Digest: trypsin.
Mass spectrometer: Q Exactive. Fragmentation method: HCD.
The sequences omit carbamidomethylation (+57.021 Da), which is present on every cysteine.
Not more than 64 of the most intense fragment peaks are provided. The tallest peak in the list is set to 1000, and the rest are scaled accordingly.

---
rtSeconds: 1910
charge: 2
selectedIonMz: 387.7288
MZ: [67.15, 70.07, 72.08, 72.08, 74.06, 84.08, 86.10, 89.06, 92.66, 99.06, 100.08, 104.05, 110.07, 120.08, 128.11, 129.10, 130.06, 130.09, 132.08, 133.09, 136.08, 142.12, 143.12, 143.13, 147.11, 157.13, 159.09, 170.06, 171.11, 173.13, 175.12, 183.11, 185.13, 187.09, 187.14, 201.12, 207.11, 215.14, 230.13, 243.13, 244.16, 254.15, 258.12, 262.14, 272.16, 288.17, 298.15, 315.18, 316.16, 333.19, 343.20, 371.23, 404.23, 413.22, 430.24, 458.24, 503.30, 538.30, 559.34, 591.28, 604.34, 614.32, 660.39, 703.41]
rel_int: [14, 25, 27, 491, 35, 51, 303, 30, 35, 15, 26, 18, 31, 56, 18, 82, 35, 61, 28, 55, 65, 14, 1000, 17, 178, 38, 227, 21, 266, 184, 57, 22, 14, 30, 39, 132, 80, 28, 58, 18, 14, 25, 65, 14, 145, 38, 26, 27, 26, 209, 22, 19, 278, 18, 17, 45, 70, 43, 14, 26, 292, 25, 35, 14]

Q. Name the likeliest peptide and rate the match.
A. AVTVAWK 99%

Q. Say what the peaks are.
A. a2 143.12 | imm V 72.08 | y5 604.34 | y3 404.23 | b2 171.11 | imm W 159.09 | y2 333.19 | int(VT-CO) 173.13 | y1 147.11 | b3 272.16 | int(VT) 201.12 | y1-H2O 129.10 | y4 503.30 | int(AW) 258.12 | y1-NH3 130.09 | int(AW-CO) 230.13 | imm K-NH3 84.08 | int(TVAW) 458.24 | imm T 74.06 | y2-H2O 315.18 | y2-NH3 316.16 | b3-H2O 254.15 | y6-H2O++ 343.20 | int(VT-H2O) 183.11 | b4 371.23 | y6 703.41 | a3 244.16